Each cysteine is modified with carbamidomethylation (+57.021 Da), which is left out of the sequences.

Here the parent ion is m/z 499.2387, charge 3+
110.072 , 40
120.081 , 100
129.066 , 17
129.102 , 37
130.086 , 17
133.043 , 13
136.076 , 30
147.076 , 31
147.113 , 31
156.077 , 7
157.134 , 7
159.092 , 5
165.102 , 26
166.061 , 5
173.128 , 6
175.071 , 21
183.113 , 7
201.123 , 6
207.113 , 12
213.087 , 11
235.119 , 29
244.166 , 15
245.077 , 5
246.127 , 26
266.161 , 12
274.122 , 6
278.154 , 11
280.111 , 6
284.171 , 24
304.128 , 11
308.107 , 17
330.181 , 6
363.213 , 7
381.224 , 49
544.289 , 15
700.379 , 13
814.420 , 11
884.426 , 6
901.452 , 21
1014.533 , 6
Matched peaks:
- y1, 147.113
- y2, 284.171
- y3, 381.224
- y4, 544.289
- y6, 700.379
- y7, 814.420
- y8, 901.452
- y9, 1014.533
- b2, 175.071
- y1-H2O, 129.102
- y1-NH3, 130.086
- y2-H2O, 266.161
- y3-H2O, 363.213
- y8-NH3, 884.426
- b3-H2O, 304.128
- a2, 147.076
- int(LS-CO), 173.128
- int(LS-H2O), 183.113
- int(LS), 201.123
- int(PH), 235.119
- int(CL-CO), 246.127
- int(CL), 274.122
- int(FC-CO), 280.111
- int(FC), 308.107
- imm. H, 110.072
- imm. F, 120.081
- imm. C(cam), 133.043
- imm. Y, 136.076
Proposed peptide: SSFCLSNGVYPHK, probability 99%
Mods: only the fixed ones; Monoisotopic mass: 1494.6925 Da; Mass error: +1.1 ppm; Explained intensity: 83%; Bonds covered: 9 of 12; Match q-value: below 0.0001; From protein: Large ribosomal subunit protein eL6 (A0A8C4E4Z1); Species: Dicentrarchus labrax; Measured neutral mass: 1494.694 Da

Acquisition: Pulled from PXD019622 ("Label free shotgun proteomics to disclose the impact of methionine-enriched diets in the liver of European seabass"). Origin (species): Dicentrarchus labrax. Experimental condition: material: liver; time: 85 days of feeding. Protease for the digest: trypsin. These spectra were measured on Q Exactive.